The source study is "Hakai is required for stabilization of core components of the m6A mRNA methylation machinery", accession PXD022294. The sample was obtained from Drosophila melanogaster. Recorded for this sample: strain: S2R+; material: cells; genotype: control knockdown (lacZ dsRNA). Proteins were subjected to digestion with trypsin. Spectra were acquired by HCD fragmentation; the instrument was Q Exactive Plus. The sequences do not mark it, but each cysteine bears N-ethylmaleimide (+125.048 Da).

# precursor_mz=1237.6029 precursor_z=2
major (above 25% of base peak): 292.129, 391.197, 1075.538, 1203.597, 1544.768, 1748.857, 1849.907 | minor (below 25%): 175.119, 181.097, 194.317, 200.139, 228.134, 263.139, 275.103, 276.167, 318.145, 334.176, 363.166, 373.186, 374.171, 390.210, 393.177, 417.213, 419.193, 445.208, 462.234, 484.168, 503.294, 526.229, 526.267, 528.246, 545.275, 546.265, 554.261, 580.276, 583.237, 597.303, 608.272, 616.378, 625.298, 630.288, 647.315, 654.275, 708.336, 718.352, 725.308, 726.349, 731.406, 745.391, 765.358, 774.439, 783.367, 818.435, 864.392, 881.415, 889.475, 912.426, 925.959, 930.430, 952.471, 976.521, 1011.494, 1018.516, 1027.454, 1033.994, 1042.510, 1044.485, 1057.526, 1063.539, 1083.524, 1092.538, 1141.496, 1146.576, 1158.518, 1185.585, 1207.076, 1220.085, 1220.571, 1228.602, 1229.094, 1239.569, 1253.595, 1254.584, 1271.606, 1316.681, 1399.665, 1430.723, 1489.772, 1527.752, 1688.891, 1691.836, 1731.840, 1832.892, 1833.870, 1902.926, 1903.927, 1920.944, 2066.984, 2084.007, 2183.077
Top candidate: YQVYATGFNNIGAGEASDILNTR
Est. probability: 0.99
Competing matches: -
Modified residues: none; Elemental formula: C108H164N30O37; Calculated monoisotopic mass: 2473.1874 Da; Mass error: +1.6 ppm; Share of listed intensity explained: 85%; Cleavages seen: 21 of 22; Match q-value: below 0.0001
Assignments: 175.12 (y1) | 200.14 (internal-QV-CO) | 228.13 (internal-QV) | 263.14 (internal-VY) | 275.10 (b2-NH3) | 276.17 (y2) | 292.13 (b2) | 334.18 (internal-VYA) | 373.19 (b3-H2O) | 374.17 (b3-NH3) | 390.21 (y3) | 391.20 (b3) | 393.18 (internal-YATG) | 462.23 (internal-QVYA) | 503.29 (y4) | 526.27 (a4) | 554.26 (b4) | 597.30 (a5) | 608.27 (b5-NH3) | 616.38 (y5) | 625.30 (b5) | 708.34 (b6-H2O) | 726.35 (b6) | 731.41 (y6) | 765.36 (b7-H2O) | 783.37 (b7) | 818.44 (y7) | 889.48 (y8) | 912.43 (b8-H2O) | 930.43 (b8) | 1018.52 (y9) | 1027.45 (b9-NH3) | 1033.99 (y20-NH3 2+) | 1042.51 (y20 2+) | 1044.49 (b9) | 1057.53 (y10-H2O) | 1075.54 (y10) | 1083.52 (y21-NH3 2+) | 1141.50 (b10-NH3) | 1146.58 (y11) | 1158.52 (b10) | 1185.59 (y12-H2O) | 1203.60 (y12) | 1228.60 (precursor-H2O 2+) | 1229.09 (precursor-NH3 2+) | 1253.60 (b11-H2O) | 1254.58 (b11-NH3) | 1271.61 (b11) | 1316.68 (y13) | 1399.67 (b13) | 1430.72 (y14) | 1527.75 (y15-NH3) | 1544.77 (y15) | 1691.84 (y16) | 1731.84 (y17-NH3) | 1748.86 (y17) | 1832.89 (y18-NH3) | 1849.91 (y18) | 1902.93 (y19-H2O) | 1903.93 (y19-NH3) | 1920.94 (y19) | 2066.98 (b20-H2O) | 2084.01 (y20) | 2183.08 (y21)